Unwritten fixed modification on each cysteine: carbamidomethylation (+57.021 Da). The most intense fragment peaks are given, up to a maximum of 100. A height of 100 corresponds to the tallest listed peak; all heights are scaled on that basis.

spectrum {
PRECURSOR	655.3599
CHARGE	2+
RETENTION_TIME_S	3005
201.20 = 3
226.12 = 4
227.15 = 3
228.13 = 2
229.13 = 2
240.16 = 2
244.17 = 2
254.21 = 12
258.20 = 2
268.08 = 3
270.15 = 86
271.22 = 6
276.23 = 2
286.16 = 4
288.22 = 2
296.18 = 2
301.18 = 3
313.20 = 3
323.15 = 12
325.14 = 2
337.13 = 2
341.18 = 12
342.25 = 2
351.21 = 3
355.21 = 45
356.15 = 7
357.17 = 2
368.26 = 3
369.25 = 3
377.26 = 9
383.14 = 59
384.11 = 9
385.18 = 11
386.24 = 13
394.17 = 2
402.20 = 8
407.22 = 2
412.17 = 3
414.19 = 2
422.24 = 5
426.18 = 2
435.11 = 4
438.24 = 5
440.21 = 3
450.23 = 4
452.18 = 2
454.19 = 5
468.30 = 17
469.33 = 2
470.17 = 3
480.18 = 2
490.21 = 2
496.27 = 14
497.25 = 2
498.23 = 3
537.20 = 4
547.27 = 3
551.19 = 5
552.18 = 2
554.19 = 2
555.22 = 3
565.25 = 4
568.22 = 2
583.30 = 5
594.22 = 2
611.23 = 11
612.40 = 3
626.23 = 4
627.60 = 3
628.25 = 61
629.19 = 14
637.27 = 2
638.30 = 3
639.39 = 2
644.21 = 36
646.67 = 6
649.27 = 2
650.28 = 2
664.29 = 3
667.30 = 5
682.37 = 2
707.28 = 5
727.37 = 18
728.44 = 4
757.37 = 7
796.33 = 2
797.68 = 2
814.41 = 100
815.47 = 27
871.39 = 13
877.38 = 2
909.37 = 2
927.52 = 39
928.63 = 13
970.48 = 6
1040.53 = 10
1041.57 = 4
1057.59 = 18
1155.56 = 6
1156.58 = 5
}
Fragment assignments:
288.22 y2
402.20 y3
628.25 y5
727.37 y6
814.41 y7
927.52 y8
1040.53 y9
1155.56 y10
383.14 b4
496.27 b5
583.30 b6
682.37 b7
385.18 y3-NH3
611.23 y5-NH3
565.25 b6-H2O
664.29 b7-H2O
468.30 a5
270.15 b3 or y2-H2O
355.21 a4 or y6-H2O(2+)
384.11 b4+i
497.25 b5+i
612.40 y5-NH3+i
629.19 y5+i
728.44 y6+i
815.47 y7+i
928.63 y8+i
1041.57 y9+i
1156.58 y10+i
Interpretation: PGDLISVPENIR - 99%
Mods: none; Formula: C57H96N16O19; Bonds covered: 8 of 11; Protein match: Acireductone dioxygenase (mtnD, O31669); Taxon: Bacillus subtilis; Precursor neutral mass: 1308.705 Da; Peptide ends: one end was not made by the enzyme; Order taken from the database: P1-G2, P8-E9, I11-R12

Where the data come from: Source species: Bacillus subtilis subsp. subtilis NCIB 3610 = ATCC 6051 = DSM 10. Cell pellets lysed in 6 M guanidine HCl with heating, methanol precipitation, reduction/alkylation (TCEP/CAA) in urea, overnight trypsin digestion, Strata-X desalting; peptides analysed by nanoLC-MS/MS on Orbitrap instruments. Sample conditions: strain: NCIB 3610; material: pellicle biofilm cells; time: 32 h. Digestion enzyme: trypsin. Acquired with HCD fragmentation. Fragment tolerance: 0.5 m/z.